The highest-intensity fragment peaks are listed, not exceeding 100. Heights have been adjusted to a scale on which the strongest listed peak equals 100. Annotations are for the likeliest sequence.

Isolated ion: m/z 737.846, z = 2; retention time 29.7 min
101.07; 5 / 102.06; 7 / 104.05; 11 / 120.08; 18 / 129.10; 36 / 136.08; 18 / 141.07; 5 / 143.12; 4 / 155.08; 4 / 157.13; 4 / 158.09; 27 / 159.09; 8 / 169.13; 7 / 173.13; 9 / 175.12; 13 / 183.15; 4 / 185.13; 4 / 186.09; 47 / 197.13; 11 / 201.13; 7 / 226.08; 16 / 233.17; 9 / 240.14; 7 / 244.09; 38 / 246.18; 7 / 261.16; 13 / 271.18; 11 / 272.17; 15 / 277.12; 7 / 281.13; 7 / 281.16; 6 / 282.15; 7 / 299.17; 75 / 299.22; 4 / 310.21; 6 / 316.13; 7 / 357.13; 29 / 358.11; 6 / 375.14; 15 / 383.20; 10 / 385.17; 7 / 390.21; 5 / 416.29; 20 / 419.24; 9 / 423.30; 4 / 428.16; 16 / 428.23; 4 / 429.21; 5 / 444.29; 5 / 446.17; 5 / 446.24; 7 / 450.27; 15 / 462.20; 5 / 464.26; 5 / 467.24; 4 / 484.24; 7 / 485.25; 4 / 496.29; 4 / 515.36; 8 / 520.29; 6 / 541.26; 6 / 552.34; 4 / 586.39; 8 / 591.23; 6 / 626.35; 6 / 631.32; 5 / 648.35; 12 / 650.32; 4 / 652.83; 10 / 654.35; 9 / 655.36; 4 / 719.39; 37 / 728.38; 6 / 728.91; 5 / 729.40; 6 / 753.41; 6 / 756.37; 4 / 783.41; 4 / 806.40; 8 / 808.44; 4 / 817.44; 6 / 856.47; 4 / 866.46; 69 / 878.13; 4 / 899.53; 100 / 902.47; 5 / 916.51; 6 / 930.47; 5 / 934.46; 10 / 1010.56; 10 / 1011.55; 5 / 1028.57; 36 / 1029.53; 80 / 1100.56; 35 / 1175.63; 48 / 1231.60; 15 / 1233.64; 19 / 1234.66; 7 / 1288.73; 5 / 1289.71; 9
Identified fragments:
- y1, 175.12
- y2, 272.17
- y3, 419.24
- y4, 520.29
- y5, 648.35
- y6, 719.39
- y7, 866.46
- y8, 1029.53
- y9, 1100.56
- y10, 1231.60
- b2, 244.09
- b3, 375.14
- b4, 446.17
- y1-NH3, 158.09
- y5-NH3, 631.32
- b2-H2O, 226.08
- b3-H2O, 357.13
- b3-NH3, 358.11
- b4-H2O, 428.16
- b5-H2O, 591.23
- a1, 102.06
- immonium Q, 101.07
- immonium M, 104.05
- immonium F, 120.08
- immonium Y, 136.08
Plausible peptides: {"ENMAYFAQTFPR": "very strong"}
Monoisotopic mass: 1473.6711 Da
Backbone bonds with an ion: 10 of 11
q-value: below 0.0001
From protein: NTF2-like domain protein (DEACI_2452, A0A8S0VXC6)
Taxon: Acididesulfobacillus acetoxydans
Measured neutral mass: 1473.677 Da
Residues the ladder does not order: E1-N2
Another precursor seems to contribute: NALFEPSEAVGIVK, charge 2, m/z 737.41; its peaks: b2 186.09, y2 246.18, b3 299.17, y4 416.29, b4 446.24, y5 515.36, y6 586.39, y9 899.53, y10 1028.57, y11 1175.63, y12 1288.73

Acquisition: The sample was taken from Acididesulfobacillus acetoxydans. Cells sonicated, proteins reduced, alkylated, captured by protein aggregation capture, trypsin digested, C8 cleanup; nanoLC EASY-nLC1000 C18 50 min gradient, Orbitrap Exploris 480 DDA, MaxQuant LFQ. Proteins were digested with trypsin. Instrument: Orbitrap Exploris 480, HCD.